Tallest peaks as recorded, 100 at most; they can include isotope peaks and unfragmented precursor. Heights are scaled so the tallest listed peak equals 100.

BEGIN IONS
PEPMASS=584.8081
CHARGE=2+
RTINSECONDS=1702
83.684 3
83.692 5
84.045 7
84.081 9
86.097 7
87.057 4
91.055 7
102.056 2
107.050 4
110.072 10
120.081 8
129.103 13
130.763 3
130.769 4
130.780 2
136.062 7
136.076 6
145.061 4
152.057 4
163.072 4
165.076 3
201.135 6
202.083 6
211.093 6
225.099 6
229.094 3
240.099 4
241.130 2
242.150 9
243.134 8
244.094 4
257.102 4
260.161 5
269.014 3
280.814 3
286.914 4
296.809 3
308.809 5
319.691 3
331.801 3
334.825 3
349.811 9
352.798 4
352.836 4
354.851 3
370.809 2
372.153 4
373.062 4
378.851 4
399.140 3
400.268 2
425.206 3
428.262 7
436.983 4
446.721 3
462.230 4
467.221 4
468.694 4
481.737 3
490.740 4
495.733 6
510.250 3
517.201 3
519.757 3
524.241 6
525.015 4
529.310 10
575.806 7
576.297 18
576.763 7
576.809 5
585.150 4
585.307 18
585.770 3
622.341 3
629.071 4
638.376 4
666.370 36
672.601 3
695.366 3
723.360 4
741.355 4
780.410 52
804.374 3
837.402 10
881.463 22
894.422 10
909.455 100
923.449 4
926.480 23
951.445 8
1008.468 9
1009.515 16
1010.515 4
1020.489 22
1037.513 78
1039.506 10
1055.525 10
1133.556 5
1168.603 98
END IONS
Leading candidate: TRAVTHNEQL (confidence 99%)
Modified residues: none; Molecular formula: C48H81N17O17; Precursor error: +1.7 ppm; Explained intensity: 59%; Bond coverage: 6 of 9; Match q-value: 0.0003; From protein: Rho guanine nucleotide exchange factor 3 (ARHGEF3, Q9NR81); Protein's organism: Homo sapiens; Measured neutral mass: 1167.602 Da; Stretches of unproven order: T1-V4
Interpreted peaks:
84.045	E-18 immonium
86.097	L/I immonium
87.057	N immonium
102.056	E immonium
110.072	H immonium
241.130	b2-17
242.150	y2-18
243.134	y2-17
244.094	int. NE
260.161	y2
372.153	int. NEQ
400.268	a4
428.262	b4
446.721	b8-17^2
529.310	b5
575.806	precursor-18^2
576.297	precursor-17^2
638.376	a6
666.370	b6
741.355	y6
780.410	b7
881.463	a8
909.455	b8
1009.515	a9
1010.515	a9 13C
1020.489	b9-17
1037.513	b9
1168.603	precursor

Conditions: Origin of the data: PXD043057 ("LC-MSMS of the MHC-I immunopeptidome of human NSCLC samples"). Sampled organism(s): Homo sapiens. Experimental condition: material: lung tumor tissue; clinical group: non-small cell lung carcinoma; extract: MHC class I immunoprecipitation (W6/32), eluted peptides. The samples were not digested with a protease. MS instrument: orbitrap.